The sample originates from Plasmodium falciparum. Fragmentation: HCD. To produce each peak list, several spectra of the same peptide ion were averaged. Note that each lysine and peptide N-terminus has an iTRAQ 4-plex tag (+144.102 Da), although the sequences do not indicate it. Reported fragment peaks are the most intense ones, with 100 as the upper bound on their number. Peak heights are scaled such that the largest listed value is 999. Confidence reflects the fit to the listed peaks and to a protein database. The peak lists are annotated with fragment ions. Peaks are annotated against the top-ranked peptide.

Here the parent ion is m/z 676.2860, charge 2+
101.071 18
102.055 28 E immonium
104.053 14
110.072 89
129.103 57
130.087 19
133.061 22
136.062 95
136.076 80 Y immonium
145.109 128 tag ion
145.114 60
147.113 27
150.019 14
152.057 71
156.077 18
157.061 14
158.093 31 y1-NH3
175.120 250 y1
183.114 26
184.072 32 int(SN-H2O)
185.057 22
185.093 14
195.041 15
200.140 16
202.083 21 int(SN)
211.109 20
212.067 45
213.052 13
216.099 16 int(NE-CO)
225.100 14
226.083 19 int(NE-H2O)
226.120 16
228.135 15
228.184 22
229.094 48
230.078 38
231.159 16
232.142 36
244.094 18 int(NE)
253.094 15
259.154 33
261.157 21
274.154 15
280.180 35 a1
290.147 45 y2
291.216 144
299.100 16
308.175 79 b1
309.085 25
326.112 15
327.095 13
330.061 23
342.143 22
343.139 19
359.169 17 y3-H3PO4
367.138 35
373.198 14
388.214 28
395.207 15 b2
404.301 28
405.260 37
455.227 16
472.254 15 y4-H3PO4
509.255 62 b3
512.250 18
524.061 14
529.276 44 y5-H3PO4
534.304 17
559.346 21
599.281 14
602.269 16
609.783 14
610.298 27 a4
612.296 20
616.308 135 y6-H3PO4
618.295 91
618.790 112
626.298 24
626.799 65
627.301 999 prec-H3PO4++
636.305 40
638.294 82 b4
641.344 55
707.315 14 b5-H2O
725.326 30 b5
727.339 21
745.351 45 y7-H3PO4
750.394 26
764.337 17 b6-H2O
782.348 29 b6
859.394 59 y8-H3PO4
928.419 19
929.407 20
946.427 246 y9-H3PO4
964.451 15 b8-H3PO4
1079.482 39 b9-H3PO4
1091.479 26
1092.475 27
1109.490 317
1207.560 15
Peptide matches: {"YSNESGLS(ph)DR": "high, 99%"}
Mods: phosphorylation on S8; Chemical formula: C49[13C]3H83N15[15N]O24P; Theoretical neutral mass: 1350.5575 Da; Residues the ladder does not order: L7-S8